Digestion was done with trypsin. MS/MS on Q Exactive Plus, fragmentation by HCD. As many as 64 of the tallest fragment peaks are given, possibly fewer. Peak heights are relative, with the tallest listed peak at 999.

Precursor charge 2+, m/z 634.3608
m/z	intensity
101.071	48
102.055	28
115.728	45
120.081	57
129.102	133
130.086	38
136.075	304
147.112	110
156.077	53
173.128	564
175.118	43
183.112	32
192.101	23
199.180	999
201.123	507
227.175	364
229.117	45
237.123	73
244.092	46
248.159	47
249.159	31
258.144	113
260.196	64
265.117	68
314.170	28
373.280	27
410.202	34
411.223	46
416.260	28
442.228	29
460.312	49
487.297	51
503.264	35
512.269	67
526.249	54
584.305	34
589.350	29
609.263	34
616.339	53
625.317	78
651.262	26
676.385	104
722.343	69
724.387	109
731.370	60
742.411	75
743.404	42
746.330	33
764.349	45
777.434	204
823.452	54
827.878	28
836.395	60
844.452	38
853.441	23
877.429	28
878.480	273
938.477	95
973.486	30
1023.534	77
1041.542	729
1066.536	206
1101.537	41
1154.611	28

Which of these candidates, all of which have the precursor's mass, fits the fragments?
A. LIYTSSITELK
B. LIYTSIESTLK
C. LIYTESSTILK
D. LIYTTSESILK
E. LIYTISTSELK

Answer: D, LIYTTSESILK. Count of matched b and y ions: 7 for A, 7 for B, 8 for C, 10 for D and 7 for E.

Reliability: 99%
Ions assigned: E immonium at 102.055; y1-H2O at 129.102; y1-NH3 at 130.086; Y immonium at 136.075; y1 at 147.112; int SI-CO at 173.128; int SI-H2O at 183.112; a2 at 199.180; int SI at 201.123; b2 at 227.175; int YT-CO at 237.123; y2 at 260.196; int YT at 265.117; y3 at 373.280; y4 at 460.312; y9-H2O²⁺ at 512.269; y5 at 589.350; y6 at 676.385; y7 at 777.434; b8-H2O at 877.429; y8 at 878.480; y9-H2O at 1023.534; y9 at 1041.542